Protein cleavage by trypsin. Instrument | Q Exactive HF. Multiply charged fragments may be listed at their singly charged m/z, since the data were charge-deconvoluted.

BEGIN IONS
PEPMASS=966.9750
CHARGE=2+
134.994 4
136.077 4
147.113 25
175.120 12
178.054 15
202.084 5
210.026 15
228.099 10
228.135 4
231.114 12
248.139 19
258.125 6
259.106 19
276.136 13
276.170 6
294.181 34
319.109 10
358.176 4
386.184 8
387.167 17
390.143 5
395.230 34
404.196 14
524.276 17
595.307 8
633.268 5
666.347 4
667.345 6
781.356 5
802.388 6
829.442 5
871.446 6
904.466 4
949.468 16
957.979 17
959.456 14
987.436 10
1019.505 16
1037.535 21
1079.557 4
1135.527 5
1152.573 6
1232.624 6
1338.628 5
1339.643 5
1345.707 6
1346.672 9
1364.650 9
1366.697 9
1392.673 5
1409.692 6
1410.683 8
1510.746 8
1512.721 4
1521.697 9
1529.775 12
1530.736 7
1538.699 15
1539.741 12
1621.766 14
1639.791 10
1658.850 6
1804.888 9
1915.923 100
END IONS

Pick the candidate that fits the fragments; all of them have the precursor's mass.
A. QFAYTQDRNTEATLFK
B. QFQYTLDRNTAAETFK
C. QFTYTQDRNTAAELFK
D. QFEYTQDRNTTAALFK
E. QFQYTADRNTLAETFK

Select B (QFQYTLDRNTAAETFK).

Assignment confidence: 99%
Assignments: 136.077 -> imm(Y), 147.113 -> y1+, 248.139 -> a2+, 258.125 -> b2-H2O+, 259.106 -> b2-NH3+, 276.136 -> b2+, 276.170 -> y2-H2O+, 294.181 -> y2+, 358.176 -> internal NTAA, 386.184 -> b3-H2O+, 387.167 -> b3-NH3+, 395.230 -> y3+, 404.196 -> b3+, 524.276 -> y4+, 595.307 -> y5+, 666.347 -> y6+, 957.979 -> parent-H2O++, 1037.535 -> y9+, 1135.527 -> y10-NH3+, 1152.573 -> y10+, 1338.628 -> b11+, 1339.643 -> b11+ M+1, 1366.697 -> y12+, 1392.673 -> b12-NH3+, 1409.692 -> b12+, 1512.721 -> y13-NH3+, 1521.697 -> b13-NH3+, 1529.775 -> y13+, 1538.699 -> b13+, 1621.766 -> b14-H2O+, 1639.791 -> b14+, 1804.888 -> y15+